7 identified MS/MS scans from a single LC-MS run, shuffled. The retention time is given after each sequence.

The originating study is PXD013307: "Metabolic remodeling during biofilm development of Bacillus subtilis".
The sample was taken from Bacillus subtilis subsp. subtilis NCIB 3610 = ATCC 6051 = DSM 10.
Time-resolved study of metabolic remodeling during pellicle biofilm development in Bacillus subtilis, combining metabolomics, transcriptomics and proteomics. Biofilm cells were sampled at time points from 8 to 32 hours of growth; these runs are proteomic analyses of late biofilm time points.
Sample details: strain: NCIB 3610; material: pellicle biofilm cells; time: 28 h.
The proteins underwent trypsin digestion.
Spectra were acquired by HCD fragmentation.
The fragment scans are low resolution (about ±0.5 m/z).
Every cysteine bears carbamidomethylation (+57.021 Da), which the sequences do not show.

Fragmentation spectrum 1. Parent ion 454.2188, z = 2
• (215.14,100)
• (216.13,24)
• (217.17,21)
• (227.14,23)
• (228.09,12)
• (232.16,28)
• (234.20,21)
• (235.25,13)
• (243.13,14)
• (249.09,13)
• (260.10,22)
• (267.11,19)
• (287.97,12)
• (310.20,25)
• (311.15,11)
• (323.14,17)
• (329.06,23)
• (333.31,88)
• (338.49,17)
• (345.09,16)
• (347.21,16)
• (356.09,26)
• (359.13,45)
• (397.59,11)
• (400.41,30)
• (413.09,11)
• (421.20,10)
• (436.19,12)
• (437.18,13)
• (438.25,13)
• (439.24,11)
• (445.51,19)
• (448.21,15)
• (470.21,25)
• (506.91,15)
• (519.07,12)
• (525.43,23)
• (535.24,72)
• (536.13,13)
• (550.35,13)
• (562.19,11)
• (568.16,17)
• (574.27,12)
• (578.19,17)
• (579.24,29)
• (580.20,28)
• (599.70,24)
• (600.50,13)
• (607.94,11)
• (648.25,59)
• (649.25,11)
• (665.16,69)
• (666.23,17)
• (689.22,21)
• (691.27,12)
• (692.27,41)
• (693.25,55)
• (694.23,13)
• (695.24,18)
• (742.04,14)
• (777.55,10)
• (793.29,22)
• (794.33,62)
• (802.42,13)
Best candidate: AGMLSTDGR
Assignment confidence: very strong
Ions assigned:
• (215.14,100) [?]
• (216.13,24) [?]
• (217.17,21) [?]
• (227.14,23) [?]
• (228.09,12) [?]
• (232.16,28) [y2+ or a3+]
• (234.20,21) [?]
• (235.25,13) [?]
• (243.13,14) [?]
• (249.09,13) [?]
• (260.10,22) [b3+]
• (267.11,19) [?]
• (287.97,12) [?]
• (310.20,25) [?]
• (311.15,11) [?]
• (323.14,17) [?]
• (329.06,23) [?]
• (333.31,88) [?]
• (338.49,17) [?]
• (345.09,16) [?]
• (347.21,16) [y3+]
• (356.09,26) [?]
• (359.13,45) [?]
• (397.59,11) [?]
• (400.41,30) [?]
• (413.09,11) [?]
• (421.20,10) [?]
• (436.19,12) [?]
• (437.18,13) [?]
• (438.25,13) [?]
• (439.24,11) [?]
• (445.51,19) [parent-H2O++]
• (448.21,15) [y4+]
• (470.21,25) [?]
• (506.91,15) [?]
• (519.07,12) [?]
• (525.43,23) [?]
• (535.24,72) [y5+]
• (536.13,13) [y5+ M+1]
• (550.35,13) [?]
• (562.19,11) [?]
• (568.16,17) [?]
• (574.27,12) [?]
• (578.19,17) [?]
• (579.24,29) [?]
• (580.20,28) [?]
• (599.70,24) [?]
• (600.50,13) [?]
• (607.94,11) [?]
• (648.25,59) [y6+]
• (649.25,11) [y6+ M+1]
• (665.16,69) [?]
• (666.23,17) [?]
• (689.22,21) [?]
• (691.27,12) [?]
• (692.27,41) [?]
• (693.25,55) [?]
• (694.23,13) [?]
• (695.24,18) [?]
• (742.04,14) [?]
• (777.55,10) [?]
• (793.29,22) [?]
• (794.33,62) [?]
• (802.42,13) [?]
RT (min): 22.2

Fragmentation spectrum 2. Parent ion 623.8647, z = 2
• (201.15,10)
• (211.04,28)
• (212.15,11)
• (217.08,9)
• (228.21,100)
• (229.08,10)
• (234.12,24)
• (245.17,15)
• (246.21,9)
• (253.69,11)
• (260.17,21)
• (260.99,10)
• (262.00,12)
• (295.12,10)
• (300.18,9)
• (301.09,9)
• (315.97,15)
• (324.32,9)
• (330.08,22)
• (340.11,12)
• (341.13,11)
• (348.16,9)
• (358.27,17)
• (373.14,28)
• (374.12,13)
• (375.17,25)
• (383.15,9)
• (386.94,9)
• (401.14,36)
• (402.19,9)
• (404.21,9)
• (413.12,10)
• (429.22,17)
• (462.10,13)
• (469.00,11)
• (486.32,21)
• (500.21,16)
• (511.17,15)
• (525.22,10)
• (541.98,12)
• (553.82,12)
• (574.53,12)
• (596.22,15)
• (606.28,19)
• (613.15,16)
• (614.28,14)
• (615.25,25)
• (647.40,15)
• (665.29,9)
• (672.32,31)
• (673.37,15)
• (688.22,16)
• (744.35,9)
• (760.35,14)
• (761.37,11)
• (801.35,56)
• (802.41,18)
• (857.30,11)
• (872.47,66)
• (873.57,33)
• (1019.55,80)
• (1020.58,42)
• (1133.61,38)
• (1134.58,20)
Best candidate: INFAEWLLLK
Assignment confidence: very strong
Ions assigned:
• (201.15,10) [?]
• (211.04,28) [b2-NH3+]
• (212.15,11) [?]
• (217.08,9) [?]
• (228.21,100) [b2+]
• (229.08,10) [?]
• (234.12,24) [?]
• (245.17,15) [?]
• (246.21,9) [?]
• (253.69,11) [?]
• (260.17,21) [y2+]
• (260.99,10) [?]
• (262.00,12) [?]
• (295.12,10) [?]
• (300.18,9) [?]
• (301.09,9) [?]
• (315.97,15) [?]
• (324.32,9) [?]
• (330.08,22) [?]
• (340.11,12) [?]
• (341.13,11) [?]
• (348.16,9) [?]
• (358.27,17) [?]
• (373.14,28) [y3+]
• (374.12,13) [?]
• (375.17,25) [b3+]
• (383.15,9) [?]
• (386.94,9) [?]
• (401.14,36) [y6++]
• (402.19,9) [?]
• (404.21,9) [?]
• (413.12,10) [?]
• (429.22,17) [b4-NH3+]
• (462.10,13) [?]
• (469.00,11) [?]
• (486.32,21) [y4+]
• (500.21,16) [?]
• (511.17,15) [?]
• (525.22,10) [?]
• (541.98,12) [?]
• (553.82,12) [?]
• (574.53,12) [?]
• (596.22,15) [?]
• (606.28,19) [?]
• (613.15,16) [?]
• (614.28,14) [?]
• (615.25,25) [?]
• (647.40,15) [?]
• (665.29,9) [?]
• (672.32,31) [y5+]
• (673.37,15) [y5+ M+1]
• (688.22,16) [?]
• (744.35,9) [b6-NH3+]
• (760.35,14) [?]
• (761.37,11) [?]
• (801.35,56) [y6+]
• (802.41,18) [y6+ M+1]
• (857.30,11) [?]
• (872.47,66) [y7+]
• (873.57,33) [y7+ M+1]
• (1019.55,80) [y8+]
• (1020.58,42) [y8+ M+1]
• (1133.61,38) [y9+]
• (1134.58,20) [y9+ M+1]
RT (min): 63.9

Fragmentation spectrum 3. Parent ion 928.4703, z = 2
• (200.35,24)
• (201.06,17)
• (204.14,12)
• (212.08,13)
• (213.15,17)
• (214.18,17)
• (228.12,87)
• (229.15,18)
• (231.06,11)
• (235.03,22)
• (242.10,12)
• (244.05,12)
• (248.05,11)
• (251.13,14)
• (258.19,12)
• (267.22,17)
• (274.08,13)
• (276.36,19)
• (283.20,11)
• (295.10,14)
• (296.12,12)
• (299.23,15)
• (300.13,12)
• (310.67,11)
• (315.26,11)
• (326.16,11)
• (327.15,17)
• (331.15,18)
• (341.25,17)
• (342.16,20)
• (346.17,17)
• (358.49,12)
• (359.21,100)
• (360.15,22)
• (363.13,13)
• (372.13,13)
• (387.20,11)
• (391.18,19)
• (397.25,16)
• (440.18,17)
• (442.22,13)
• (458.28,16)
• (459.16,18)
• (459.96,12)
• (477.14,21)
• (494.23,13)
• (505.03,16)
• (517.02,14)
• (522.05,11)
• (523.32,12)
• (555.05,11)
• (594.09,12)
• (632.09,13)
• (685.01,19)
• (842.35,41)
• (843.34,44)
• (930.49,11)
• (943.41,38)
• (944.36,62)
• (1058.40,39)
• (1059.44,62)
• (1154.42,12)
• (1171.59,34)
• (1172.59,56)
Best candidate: NLMYYIDTPTQEIVR
Assignment confidence: very strong
Ions assigned:
• (200.35,24) [?]
• (201.06,17) [?]
• (204.14,12) [?]
• (212.08,13) [?]
• (213.15,17) [?]
• (214.18,17) [?]
• (228.12,87) [b2+]
• (229.15,18) [?]
• (231.06,11) [?]
• (235.03,22) [?]
• (242.10,12) [?]
• (244.05,12) [?]
• (248.05,11) [?]
• (251.13,14) [?]
• (258.19,12) [?]
• (267.22,17) [?]
• (274.08,13) [y2+]
• (276.36,19) [?]
• (283.20,11) [?]
• (295.10,14) [?]
• (296.12,12) [?]
• (299.23,15) [?]
• (300.13,12) [?]
• (310.67,11) [?]
• (315.26,11) [?]
• (326.16,11) [?]
• (327.15,17) [?]
• (331.15,18) [a3+]
• (341.25,17) [?]
• (342.16,20) [b3-NH3+]
• (346.17,17) [?]
• (358.49,12) [?]
• (359.21,100) [b3+]
• (360.15,22) [b3+ M+1]
• (363.13,13) [?]
• (372.13,13) [?]
• (387.20,11) [y3+]
• (391.18,19) [?]
• (397.25,16) [?]
• (440.18,17) [?]
• (442.22,13) [?]
• (458.28,16) [?]
• (459.16,18) [?]
• (459.96,12) [?]
• (477.14,21) [?]
• (494.23,13) [a4+]
• (505.03,16) [b4-NH3+]
• (517.02,14) [?]
• (522.05,11) [b4+]
• (523.32,12) [?]
• (555.05,11) [?]
• (594.09,12) [?]
• (632.09,13) [?]
• (685.01,19) [b5+]
• (842.35,41) [y7+]
• (843.34,44) [?]
• (930.49,11) [?]
• (943.41,38) [y8+]
• (944.36,62) [?]
• (1058.40,39) [y9+]
• (1059.44,62) [?]
• (1154.42,12) [?]
• (1171.59,34) [y10+]
• (1172.59,56) [?]
RT (min): 50.5

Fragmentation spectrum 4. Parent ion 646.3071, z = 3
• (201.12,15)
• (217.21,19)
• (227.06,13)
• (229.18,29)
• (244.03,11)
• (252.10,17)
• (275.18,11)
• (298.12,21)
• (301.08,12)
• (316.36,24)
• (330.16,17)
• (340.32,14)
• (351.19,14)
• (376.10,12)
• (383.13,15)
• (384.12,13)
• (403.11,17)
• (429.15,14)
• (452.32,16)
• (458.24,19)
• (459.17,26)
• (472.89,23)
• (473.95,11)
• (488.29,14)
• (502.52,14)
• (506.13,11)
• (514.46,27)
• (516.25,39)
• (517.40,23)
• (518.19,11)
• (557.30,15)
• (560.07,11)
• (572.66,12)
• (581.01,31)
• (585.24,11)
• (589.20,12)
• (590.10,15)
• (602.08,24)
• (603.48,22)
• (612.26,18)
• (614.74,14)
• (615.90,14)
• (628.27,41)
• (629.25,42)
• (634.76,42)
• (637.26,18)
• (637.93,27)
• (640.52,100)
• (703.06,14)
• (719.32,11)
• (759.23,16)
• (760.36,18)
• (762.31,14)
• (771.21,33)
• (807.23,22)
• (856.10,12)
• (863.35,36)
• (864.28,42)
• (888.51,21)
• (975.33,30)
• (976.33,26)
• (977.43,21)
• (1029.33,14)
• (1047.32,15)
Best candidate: EPAVHYQHSEIGHNYR
Assignment confidence: very strong
Ions assigned:
• (201.12,15) [?]
• (217.21,19) [?]
• (227.06,13) [b2+]
• (229.18,29) [?]
• (244.03,11) [?]
• (252.10,17) [?]
• (275.18,11) [?]
• (298.12,21) [b3+]
• (301.08,12) [?]
• (316.36,24) [?]
• (330.16,17) [?]
• (340.32,14) [?]
• (351.19,14) [?]
• (376.10,12) [?]
• (383.13,15) [?]
• (384.12,13) [?]
• (403.11,17) [?]
• (429.15,14) [?]
• (452.32,16) [y3+]
• (458.24,19) [?]
• (459.17,26) [?]
• (472.89,23) [b8-H2O++]
• (473.95,11) [?]
• (488.29,14) [y8++]
• (502.52,14) [?]
• (506.13,11) [?]
• (514.46,27) [?]
• (516.25,39) [b5-H2O+ or b9-H2O++]
• (517.40,23) [?]
• (518.19,11) [?]
• (557.30,15) [?]
• (560.07,11) [?]
• (572.66,12) [?]
• (581.01,31) [b10-H2O++]
• (585.24,11) [?]
• (589.20,12) [y4+]
• (590.10,15) [b10++]
• (602.08,24) [?]
• (603.48,22) [?]
• (612.26,18) [?]
• (614.74,14) [?]
• (615.90,14) [?]
• (628.27,41) [y5-H2O+]
• (629.25,42) [y5-NH3+]
• (634.76,42) [?]
• (637.26,18) [?]
• (637.93,27) [?]
• (640.52,100) [parent-H2O+++]
• (703.06,14) [?]
• (719.32,11) [?]
• (759.23,16) [y6+]
• (760.36,18) [?]
• (762.31,14) [?]
• (771.21,33) [y12++]
• (807.23,22) [?]
• (856.10,12) [y14++]
• (863.35,36) [?]
• (864.28,42) [?]
• (888.51,21) [y7+]
• (975.33,30) [y8+]
• (976.33,26) [?]
• (977.43,21) [?]
• (1029.33,14) [?]
• (1047.32,15) [?]
RT (min): 20.3

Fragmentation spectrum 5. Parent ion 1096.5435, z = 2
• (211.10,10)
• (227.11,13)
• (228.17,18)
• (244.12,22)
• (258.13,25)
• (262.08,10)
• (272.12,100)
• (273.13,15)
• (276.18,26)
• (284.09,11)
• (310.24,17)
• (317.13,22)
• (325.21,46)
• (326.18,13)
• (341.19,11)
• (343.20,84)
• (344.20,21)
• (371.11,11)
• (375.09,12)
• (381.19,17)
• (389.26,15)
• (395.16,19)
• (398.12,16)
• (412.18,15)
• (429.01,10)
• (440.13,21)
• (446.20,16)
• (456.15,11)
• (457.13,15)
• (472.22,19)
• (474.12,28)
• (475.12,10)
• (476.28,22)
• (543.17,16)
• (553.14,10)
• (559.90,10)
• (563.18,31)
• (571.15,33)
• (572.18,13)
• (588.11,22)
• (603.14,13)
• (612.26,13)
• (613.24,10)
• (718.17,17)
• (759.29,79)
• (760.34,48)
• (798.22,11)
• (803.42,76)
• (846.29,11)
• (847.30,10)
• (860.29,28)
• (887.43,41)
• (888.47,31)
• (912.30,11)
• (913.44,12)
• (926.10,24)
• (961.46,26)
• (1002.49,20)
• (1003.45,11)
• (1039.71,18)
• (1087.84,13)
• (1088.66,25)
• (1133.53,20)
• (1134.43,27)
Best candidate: DGVAMNPLNFMDKPVSSIEK
Assignment confidence: very strong
Ions assigned:
• (211.10,10) [?]
• (227.11,13) [?]
• (228.17,18) [?]
• (244.12,22) [a3+]
• (258.13,25) [y2-H2O+]
• (262.08,10) [?]
• (272.12,100) [b3+]
• (273.13,15) [?]
• (276.18,26) [y2+]
• (284.09,11) [?]
• (310.24,17) [?]
• (317.13,22) [?]
• (325.21,46) [b4-H2O+]
• (326.18,13) [?]
• (341.19,11) [?]
• (343.20,84) [b4+]
• (344.20,21) [?]
• (371.11,11) [?]
• (375.09,12) [?]
• (381.19,17) [?]
• (389.26,15) [y3+]
• (395.16,19) [?]
• (398.12,16) [?]
• (412.18,15) [?]
• (429.01,10) [?]
• (440.13,21) [?]
• (446.20,16) [a5+]
• (456.15,11) [b5-H2O+]
• (457.13,15) [?]
• (472.22,19) [?]
• (474.12,28) [b5+]
• (475.12,10) [b5+ M+1]
• (476.28,22) [y4+]
• (543.17,16) [?]
• (553.14,10) [?]
• (559.90,10) [?]
• (563.18,31) [y5+]
• (571.15,33) [b6-NH3+]
• (572.18,13) [b6-NH3+ M+1]
• (588.11,22) [b6+]
• (603.14,13) [?]
• (612.26,13) [?]
• (613.24,10) [?]
• (718.17,17) [?]
• (759.29,79) [y7+]
• (760.34,48) [y7+ M+1]
• (798.22,11) [b8+]
• (803.42,76) [?]
• (846.29,11) [?]
• (847.30,10) [?]
• (860.29,28) [?]
• (887.43,41) [y8+]
• (888.47,31) [?]
• (912.30,11) [b9+]
• (913.44,12) [?]
• (926.10,24) [?]
• (961.46,26) [?]
• (1002.49,20) [y9+]
• (1003.45,11) [y9+ M+1]
• (1039.71,18) [?]
• (1087.84,13) [?]
• (1088.66,25) [?]
• (1133.53,20) [y10+]
• (1134.43,27) [?]
RT (min): 52.6

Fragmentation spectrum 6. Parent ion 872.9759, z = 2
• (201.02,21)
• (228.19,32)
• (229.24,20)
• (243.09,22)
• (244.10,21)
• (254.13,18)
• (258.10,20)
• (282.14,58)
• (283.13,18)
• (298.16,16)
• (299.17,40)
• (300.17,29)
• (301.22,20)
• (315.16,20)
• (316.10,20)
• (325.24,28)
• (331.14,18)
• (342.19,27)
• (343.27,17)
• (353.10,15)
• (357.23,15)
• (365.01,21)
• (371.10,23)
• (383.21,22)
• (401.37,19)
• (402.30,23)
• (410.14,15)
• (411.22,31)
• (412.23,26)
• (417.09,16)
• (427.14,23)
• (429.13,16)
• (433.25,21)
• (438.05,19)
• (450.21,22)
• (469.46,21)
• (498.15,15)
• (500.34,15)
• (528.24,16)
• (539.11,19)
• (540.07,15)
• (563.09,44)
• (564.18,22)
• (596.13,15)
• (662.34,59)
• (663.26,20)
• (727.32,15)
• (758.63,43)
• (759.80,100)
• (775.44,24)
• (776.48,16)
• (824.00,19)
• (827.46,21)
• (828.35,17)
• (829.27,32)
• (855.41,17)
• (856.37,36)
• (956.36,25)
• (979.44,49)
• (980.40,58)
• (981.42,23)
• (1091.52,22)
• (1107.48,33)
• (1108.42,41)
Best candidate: VKPALEQGFIVLCDR
Assignment confidence: very strong
Ions assigned:
• (201.02,21) [?]
• (228.19,32) [b2+]
• (229.24,20) [?]
• (243.09,22) [?]
• (244.10,21) [?]
• (254.13,18) [?]
• (258.10,20) [?]
• (282.14,58) [?]
• (283.13,18) [?]
• (298.16,16) [?]
• (299.17,40) [?]
• (300.17,29) [?]
• (301.22,20) [?]
• (315.16,20) [?]
• (316.10,20) [?]
• (325.24,28) [b3+]
• (331.14,18) [?]
• (342.19,27) [?]
• (343.27,17) [?]
• (353.10,15) [?]
• (357.23,15) [?]
• (365.01,21) [?]
• (371.10,23) [?]
• (383.21,22) [?]
• (401.37,19) [?]
• (402.30,23) [?]
• (410.14,15) [?]
• (411.22,31) [?]
• (412.23,26) [?]
• (417.09,16) [?]
• (427.14,23) [?]
• (429.13,16) [?]
• (433.25,21) [?]
• (438.05,19) [?]
• (450.21,22) [y3+]
• (469.46,21) [?]
• (498.15,15) [?]
• (500.34,15) [?]
• (528.24,16) [?]
• (539.11,19) [?]
• (540.07,15) [?]
• (563.09,44) [y4+]
• (564.18,22) [y4+ M+1]
• (596.13,15) [?]
• (662.34,59) [y5+]
• (663.26,20) [y5+ M+1]
• (727.32,15) [?]
• (758.63,43) [?]
• (759.80,100) [y13++]
• (775.44,24) [y6+]
• (776.48,16) [y6+ M+1]
• (824.00,19) [?]
• (827.46,21) [?]
• (828.35,17) [?]
• (829.27,32) [?]
• (855.41,17) [?]
• (856.37,36) [?]
• (956.36,25) [?]
• (979.44,49) [y8+]
• (980.40,58) [?]
• (981.42,23) [?]
• (1091.52,22) [?]
• (1107.48,33) [y9+]
• (1108.42,41) [?]
RT (min): 44.9

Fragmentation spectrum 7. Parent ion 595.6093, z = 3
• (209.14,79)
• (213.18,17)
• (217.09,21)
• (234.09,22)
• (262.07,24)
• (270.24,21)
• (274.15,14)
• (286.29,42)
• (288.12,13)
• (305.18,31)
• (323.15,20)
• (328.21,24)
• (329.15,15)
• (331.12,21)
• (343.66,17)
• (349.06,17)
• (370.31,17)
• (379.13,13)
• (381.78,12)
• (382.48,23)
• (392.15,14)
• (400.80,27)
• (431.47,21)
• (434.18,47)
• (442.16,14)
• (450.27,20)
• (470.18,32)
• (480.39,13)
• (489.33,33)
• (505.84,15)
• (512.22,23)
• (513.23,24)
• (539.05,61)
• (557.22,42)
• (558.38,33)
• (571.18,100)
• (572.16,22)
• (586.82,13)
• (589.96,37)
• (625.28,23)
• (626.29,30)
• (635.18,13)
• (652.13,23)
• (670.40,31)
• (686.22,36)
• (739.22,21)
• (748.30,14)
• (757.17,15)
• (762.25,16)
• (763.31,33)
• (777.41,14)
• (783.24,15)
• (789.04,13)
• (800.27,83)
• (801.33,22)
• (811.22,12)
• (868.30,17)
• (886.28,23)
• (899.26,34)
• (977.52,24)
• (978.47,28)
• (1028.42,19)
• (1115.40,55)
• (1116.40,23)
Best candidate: HANFSISEVNDHCVR
Assignment confidence: very strong
Ions assigned:
• (209.14,79) [b2+]
• (213.18,17) [?]
• (217.09,21) [?]
• (234.09,22) [?]
• (262.07,24) [?]
• (270.24,21) [?]
• (274.15,14) [y2+]
• (286.29,42) [y4++]
• (288.12,13) [?]
• (305.18,31) [?]
• (323.15,20) [b3+]
• (328.21,24) [?]
• (329.15,15) [?]
• (331.12,21) [?]
• (343.66,17) [y5++ or y8+++]
• (349.06,17) [?]
• (370.31,17) [b7-H2O++]
• (379.13,13) [b7++]
• (381.78,12) [?]
• (382.48,23) [?]
• (392.15,14) [?]
• (400.80,27) [y6++]
• (431.47,21) [?]
• (434.18,47) [y3+]
• (442.16,14) [?]
• (450.27,20) [y7++]
• (470.18,32) [b4+]
• (480.39,13) [?]
• (489.33,33) [?]
• (505.84,15) [y8-H2O++]
• (512.22,23) [?]
• (513.23,24) [?]
• (539.05,61) [?]
• (557.22,42) [b5+]
• (558.38,33) [?]
• (571.18,100) [y4+]
• (572.16,22) [y4+ M+1]
• (586.82,13) [?]
• (589.96,37) [?]
• (625.28,23) [?]
• (626.29,30) [?]
• (635.18,13) [?]
• (652.13,23) [?]
• (670.40,31) [b6+]
• (686.22,36) [y5+]
• (739.22,21) [?]
• (748.30,14) [?]
• (757.17,15) [?]
• (762.25,16) [?]
• (763.31,33) [?]
• (777.41,14) [?]
• (783.24,15) [y6-NH3+]
• (789.04,13) [y13++]
• (800.27,83) [y6+]
• (801.33,22) [y6+ M+1]
• (811.22,12) [?]
• (868.30,17) [b8-H2O+]
• (886.28,23) [b8+]
• (899.26,34) [y7+]
• (977.52,24) [?]
• (978.47,28) [?]
• (1028.42,19) [y8+]
• (1115.40,55) [y9+]
• (1116.40,23) [y9+ M+1]
RT (min): 27.7